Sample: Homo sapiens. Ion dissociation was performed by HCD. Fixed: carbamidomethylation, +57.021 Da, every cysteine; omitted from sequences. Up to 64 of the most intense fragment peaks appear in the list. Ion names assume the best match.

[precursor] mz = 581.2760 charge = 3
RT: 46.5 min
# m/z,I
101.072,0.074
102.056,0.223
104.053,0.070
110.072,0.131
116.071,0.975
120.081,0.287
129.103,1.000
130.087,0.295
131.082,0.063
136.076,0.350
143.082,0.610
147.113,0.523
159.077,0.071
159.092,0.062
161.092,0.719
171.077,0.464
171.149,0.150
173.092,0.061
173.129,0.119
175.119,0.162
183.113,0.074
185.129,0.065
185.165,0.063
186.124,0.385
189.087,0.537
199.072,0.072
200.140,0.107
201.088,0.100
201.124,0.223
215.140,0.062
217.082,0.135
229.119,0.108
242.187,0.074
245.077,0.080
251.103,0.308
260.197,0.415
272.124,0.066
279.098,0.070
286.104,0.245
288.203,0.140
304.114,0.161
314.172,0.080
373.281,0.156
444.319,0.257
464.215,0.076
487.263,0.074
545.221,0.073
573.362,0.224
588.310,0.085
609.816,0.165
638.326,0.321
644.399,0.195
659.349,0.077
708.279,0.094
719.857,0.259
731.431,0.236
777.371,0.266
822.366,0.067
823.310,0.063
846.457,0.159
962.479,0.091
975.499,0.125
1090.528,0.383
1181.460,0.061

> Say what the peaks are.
[(147.113, "y1 +K"), (260.197, "y2 +L"), (373.281, "y3 +L"), (444.319, "y4 +A"), (573.362, "y5 +E"), (644.399, "y6 +A"), (731.431, "y7 +S"), (846.457, "y8 +D"), (975.499, "y9 +E"), (1090.528, "y10 +D"), (609.816, "y11++ +K"), (638.326, "y12++ +G"), (719.857, "y13++ +Y"), (777.371, "y14++ +D"), (189.087, "b2 +ST"), (304.114, "b3 +D"), (129.103, "y1-H2O"), (130.087, "y1-NH3"), (242.187, "y2-H2O"), (171.077, "b2-H2O"), (286.104, "b3-H2O"), (161.092, "a2"), (131.082, "int SA-CO"), (159.077, "int SA"), (173.092, "int AE-CO"), (185.129, "int AL"), (186.124, "int GK"), (199.072, "int TD-H2O"), (201.088, "int AE"), (217.082, "int TD"), (245.077, "int DE"), (251.103, "int DY-CO"), (272.124, "int AEA"), (279.098, "int DY"), (314.172, "int EAL"), (464.215, "int DYGK"), (102.056, "immonium E"), (136.076, "immonium Y")]

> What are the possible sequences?
STDYGKDEDSAEALLK
Confidence: 0.99
Other contenders: none found

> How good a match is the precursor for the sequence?
The deviation from the calculated m/z of 581.2757 is +0.4 ppm.

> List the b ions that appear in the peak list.
b2 and b3.